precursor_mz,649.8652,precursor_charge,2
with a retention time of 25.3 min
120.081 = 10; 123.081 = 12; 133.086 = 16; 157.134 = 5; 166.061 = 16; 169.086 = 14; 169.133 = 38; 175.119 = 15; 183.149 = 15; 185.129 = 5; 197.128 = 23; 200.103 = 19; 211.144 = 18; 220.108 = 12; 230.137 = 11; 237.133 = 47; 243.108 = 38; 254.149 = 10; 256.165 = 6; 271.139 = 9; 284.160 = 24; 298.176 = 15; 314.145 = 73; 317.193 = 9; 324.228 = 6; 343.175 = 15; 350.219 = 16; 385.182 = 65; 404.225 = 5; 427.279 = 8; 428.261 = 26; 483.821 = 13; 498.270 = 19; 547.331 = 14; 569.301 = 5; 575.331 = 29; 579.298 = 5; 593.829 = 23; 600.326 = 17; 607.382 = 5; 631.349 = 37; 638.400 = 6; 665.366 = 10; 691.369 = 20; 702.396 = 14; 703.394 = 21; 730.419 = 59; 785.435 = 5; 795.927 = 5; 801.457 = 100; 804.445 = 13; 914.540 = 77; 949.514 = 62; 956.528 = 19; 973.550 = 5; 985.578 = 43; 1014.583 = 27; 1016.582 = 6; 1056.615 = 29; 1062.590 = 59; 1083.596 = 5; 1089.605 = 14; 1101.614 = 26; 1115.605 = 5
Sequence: (carb)-AQAALAVNISAAR
Conf.: firm
Mods: carbamylation on the N-terminus
Calculated monoisotopic mass: 1297.7102 Da
Backbone bonds with an ion: 9 of 12
Protein match: T-complex protein 1 subunit zeta (CCT6A, P40227)
Location: 16-28
Measured neutral mass: 1297.716 Da
Matched peaks: {"157.134": "internal-AL-CO", "175.119": "y1+", "185.129": "internal-AL", "200.103": "internal-QA", "243.108": "b2+", "256.165": "internal-AAL", "271.139": "internal-QAA", "314.145": "b3+", "317.193": "y3+", "385.182": "b4+", "404.225": "y4+", "498.270": "b5+", "569.301": "b6+", "631.349": "y6+", "730.419": "y7+", "801.457": "y8+", "914.540": "y9+", "985.578": "y10+", "1056.615": "y11+"}

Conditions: Sample from Homo sapiens. Conditions of this sample: run type: fraction series; strain: HEK293; material: cells; fraction: 21. The sample was digested using trypsin. The method of fragmentation was HCD.